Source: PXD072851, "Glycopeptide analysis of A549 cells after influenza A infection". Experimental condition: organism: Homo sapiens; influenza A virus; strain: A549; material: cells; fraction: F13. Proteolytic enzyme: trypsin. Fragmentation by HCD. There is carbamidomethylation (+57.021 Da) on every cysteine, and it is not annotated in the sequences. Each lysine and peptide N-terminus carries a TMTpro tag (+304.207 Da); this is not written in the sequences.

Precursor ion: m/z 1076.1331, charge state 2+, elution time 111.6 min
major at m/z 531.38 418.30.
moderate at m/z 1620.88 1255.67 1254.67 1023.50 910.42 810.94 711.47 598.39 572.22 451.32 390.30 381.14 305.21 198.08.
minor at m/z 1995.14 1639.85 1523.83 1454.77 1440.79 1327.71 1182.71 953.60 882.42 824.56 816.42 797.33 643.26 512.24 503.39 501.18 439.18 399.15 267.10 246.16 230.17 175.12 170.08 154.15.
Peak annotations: y1 = 451.32 | y2 = 598.39 | y3 = 711.47 | y4 = 824.56 | y5 = 953.60 | y7 = 1182.71 | y10 = 1523.83 | y11 = 1620.88 | y11++ = 810.94 | b1 = 418.30 | b2 = 531.38 | b9 = 1327.71 | b10 = 1440.79 | a1 = 390.30 | a2 = 503.39 | int PPED = 439.18 | intact tag = 305.21
Candidate: LLPPEDTQELIFK (confidence 0.99)
Chemical formula: C88[13C]14H165N17[15N]4O28; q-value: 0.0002; Taxon: Homo sapiens; Measured neutral mass: 2150.252 Da